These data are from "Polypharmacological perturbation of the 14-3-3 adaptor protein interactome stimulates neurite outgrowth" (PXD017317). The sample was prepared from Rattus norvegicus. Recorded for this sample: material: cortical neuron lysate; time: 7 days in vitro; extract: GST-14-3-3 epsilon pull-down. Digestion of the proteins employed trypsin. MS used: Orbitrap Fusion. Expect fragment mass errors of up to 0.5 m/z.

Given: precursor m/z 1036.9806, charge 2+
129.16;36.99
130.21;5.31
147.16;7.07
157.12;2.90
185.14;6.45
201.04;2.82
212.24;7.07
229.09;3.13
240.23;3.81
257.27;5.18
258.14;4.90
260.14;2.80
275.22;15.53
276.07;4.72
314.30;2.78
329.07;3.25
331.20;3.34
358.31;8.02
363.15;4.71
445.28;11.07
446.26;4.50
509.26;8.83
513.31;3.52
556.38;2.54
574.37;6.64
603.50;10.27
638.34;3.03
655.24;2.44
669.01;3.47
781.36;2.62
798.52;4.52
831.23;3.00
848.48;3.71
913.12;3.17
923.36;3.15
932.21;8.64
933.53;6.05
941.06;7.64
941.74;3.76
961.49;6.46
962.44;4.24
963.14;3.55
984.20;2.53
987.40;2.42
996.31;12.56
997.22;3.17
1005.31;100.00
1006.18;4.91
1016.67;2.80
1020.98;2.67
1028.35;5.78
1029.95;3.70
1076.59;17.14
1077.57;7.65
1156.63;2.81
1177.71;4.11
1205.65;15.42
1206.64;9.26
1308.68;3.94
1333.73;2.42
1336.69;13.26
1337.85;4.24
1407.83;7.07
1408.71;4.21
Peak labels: y1 147.16 | y2 275.22 | y4 509.26 | y5 638.34 | b2 185.14 | b3 314.30 | b5 513.31 | b7 798.52 | b8 961.49 | b9 1076.59 | b10 1205.65 | b10++ 603.50 | b11 1336.69 | y1-H2O 129.16 | y2-H2O 257.27 | b7-NH3 781.36 | a2 157.12 | a8 933.53 | a11 1308.68 | b8 M+1 962.44 | b9 M+1 1077.57 | b10 M+1 1206.64 | b11 M+1 1337.85
Sequences that fit:
1) LAEQAERYDEMVESM(+15.99)KK	high
PTMs: oxidation on M15; Formula: C86H141N23O32S2; Mass error: -4.2 ppm; Backbone bonds with an ion: 12 of 16; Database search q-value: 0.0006; Source protein: 14-3-3 protein epsilon (Ywhae, P62260); Location: 13-29; Species: Rattus norvegicus; Order taken from the database: L1-A2, Q4-A5, E6-R7, S14-M15